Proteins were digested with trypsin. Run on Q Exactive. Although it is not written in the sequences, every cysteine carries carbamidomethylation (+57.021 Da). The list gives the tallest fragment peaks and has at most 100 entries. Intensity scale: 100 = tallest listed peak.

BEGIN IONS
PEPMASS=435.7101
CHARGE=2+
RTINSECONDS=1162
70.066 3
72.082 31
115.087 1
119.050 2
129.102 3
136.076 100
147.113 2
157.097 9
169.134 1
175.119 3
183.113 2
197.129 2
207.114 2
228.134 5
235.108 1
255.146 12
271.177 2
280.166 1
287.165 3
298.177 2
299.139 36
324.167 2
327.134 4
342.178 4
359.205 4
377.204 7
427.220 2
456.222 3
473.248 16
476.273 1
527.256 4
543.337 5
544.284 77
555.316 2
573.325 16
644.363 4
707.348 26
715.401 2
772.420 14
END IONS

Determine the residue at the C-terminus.
R, that is, arginine.

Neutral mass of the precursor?
M = (m/z − 1.00728) × 2 = 869.406 Da.

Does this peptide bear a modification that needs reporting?
No, none to report.

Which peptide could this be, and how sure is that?
YYANSPR
ID confidence: confident

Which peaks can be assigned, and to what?
175.119 y1, 359.205 y3, 473.248 y4, 544.284 y5, 707.348 y6, 327.134 b2, 255.146 y2-NH3, 342.178 y3-NH3, 456.222 y4-NH3, 527.256 y5-NH3, 299.139 a2, 207.114 YA-CO internal, 235.108 YA internal, 70.066 P immonium, 136.076 Y immonium
Likely co-fragmented peptide: VGAAPVTEK [z=2] - 147.113 y1, 157.097 b2, 228.134 b3, 377.204 y3, 476.273 y4, 573.325 y5, 644.363 y6, 715.401 y7, 772.420 y8